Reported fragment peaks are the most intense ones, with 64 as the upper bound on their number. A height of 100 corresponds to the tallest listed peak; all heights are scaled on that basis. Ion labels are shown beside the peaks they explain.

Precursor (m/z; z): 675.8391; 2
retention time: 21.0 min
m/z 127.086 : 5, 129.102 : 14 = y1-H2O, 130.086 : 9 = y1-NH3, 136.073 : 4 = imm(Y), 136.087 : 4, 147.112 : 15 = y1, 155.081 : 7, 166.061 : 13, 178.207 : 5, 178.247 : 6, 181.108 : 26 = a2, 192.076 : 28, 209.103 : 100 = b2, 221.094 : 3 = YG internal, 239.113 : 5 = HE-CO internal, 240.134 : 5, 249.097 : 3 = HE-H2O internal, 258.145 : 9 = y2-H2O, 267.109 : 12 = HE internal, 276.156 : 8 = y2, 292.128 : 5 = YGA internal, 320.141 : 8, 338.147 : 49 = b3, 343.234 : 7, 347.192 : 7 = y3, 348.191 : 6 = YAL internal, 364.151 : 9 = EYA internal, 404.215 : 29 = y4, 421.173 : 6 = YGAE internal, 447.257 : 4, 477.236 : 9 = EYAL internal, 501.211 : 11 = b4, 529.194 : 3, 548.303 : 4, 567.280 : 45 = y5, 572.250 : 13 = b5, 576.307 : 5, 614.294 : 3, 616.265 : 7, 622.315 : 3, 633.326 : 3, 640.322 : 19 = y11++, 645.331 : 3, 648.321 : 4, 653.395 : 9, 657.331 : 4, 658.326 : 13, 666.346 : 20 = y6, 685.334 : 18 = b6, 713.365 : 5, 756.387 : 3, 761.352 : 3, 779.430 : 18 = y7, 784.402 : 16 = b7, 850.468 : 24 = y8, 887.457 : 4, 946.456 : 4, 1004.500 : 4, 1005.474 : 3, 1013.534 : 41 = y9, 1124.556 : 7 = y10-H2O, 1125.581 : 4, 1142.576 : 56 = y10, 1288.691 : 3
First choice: AHEYALVYGAEK (confident, 99%)
Modifications: none | Elemental formula: C62H91N15O19 | Theoretical neutral mass: 1349.6616 Da | Explained intensity: 76% | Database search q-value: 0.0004 | Neutral mass: 1349.664 Da

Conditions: Species: Pyropia haitanensis. The sample: material: thalli; treatment: hydrated (control). The proteins had been digested by trypsin. The instrument was Orbitrap Fusion Lumos, and the fragmentation method was HCD.